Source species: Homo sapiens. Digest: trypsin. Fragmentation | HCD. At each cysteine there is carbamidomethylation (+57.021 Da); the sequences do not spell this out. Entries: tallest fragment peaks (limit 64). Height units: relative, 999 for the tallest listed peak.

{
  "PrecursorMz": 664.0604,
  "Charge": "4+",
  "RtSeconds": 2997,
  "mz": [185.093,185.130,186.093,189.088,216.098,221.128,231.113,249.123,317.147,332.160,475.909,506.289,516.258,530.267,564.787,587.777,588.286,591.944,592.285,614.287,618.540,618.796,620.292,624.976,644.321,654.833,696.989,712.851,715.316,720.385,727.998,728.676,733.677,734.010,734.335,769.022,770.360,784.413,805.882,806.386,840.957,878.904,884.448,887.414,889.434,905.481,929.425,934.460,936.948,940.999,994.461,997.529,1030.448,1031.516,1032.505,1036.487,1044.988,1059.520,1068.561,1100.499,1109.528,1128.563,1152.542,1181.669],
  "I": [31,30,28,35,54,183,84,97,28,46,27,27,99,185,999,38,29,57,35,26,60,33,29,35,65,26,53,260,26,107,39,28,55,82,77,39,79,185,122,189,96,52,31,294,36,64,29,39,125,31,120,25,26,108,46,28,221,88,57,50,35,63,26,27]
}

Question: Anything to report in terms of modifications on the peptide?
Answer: No reportable modification.

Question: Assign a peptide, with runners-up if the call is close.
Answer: {"FTTSQTDVYADHLDWHYRQNR": "99%"}

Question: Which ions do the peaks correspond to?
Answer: y7 = 1059.52, y7^2 = 530.27, y8^2 +D = 587.78, y9^2 +L = 644.32, y10^2 +H = 712.85, y11^2 +D = 770.36, y12^2 +A = 805.88, y13^2 +Y = 887.41, y13^3 = 591.94, y14^2 +V = 936.95, y14^3 = 624.98, y15^2 +D = 994.46, y16^2 +T = 1044.99, y16^3 = 696.99, y18^2 +SQ = 1152.54, b2 +FT = 249.12, y13-NH3^2 = 878.90, y17-NH3^2 = 1100.50, b2-H2O = 231.11, b3-H2O = 332.16, a2 = 221.13, TS internal = 189.09, SQ internal = 216.10, TSQ internal = 317.15, y12^2 13C = 806.39